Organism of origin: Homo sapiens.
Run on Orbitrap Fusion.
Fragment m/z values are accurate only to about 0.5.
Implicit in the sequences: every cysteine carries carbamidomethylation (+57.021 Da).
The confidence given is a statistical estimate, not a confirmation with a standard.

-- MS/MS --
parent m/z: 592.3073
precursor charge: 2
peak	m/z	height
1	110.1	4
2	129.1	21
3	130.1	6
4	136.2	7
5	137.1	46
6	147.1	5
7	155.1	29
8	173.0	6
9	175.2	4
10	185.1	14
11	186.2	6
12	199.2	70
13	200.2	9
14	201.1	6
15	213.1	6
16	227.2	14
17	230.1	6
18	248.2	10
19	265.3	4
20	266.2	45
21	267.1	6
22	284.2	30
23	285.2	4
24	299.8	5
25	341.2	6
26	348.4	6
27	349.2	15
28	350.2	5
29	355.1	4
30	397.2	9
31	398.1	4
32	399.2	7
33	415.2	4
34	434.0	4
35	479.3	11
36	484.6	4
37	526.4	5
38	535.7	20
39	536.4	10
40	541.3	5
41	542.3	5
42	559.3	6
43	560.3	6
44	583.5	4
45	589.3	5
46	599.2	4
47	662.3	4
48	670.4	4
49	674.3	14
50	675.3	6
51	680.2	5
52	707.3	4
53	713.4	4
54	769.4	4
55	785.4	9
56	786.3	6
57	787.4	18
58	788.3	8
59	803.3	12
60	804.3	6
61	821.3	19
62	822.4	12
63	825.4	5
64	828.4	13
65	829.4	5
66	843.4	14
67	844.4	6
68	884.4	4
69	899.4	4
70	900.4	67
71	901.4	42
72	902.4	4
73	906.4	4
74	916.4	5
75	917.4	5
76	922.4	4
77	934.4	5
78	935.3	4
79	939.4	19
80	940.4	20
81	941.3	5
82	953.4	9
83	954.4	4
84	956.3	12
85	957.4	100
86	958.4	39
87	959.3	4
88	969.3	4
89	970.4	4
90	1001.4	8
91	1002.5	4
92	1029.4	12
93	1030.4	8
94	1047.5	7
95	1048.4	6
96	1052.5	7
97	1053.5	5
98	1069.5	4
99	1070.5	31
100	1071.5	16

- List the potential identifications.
  IINYR(+10)DDEK(+8)
Est. probability: 99%

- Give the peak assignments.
  y1-H2O = 137.1; y1 = 155.1; a2 = 199.2; b2 = 227.2; y2-H2O = 266.2; y2 = 284.2; b3 = 341.2; y3 = 399.2; y7 2+ = 479.3; y8 2+ = 535.7; y5-H2O = 662.3; b5 = 670.4; y5 = 680.2; b6 = 785.4; y6-H2O = 825.4; y6 = 843.4; y6 13C = 844.4; b7 = 900.4; b7 13C = 901.4; y7-H2O = 939.4; y7-NH3 = 940.4; y7-NH3 13C = 941.3; y7 = 957.4; y7 13C = 958.4; b8 = 1029.4; b8 13C = 1030.4; y8-H2O = 1052.5; y8 = 1070.5; y8 13C = 1071.5

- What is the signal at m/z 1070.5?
  It is y8 at m/z 1070.5: the last 8 residues (INYRDDEK), charge 1+.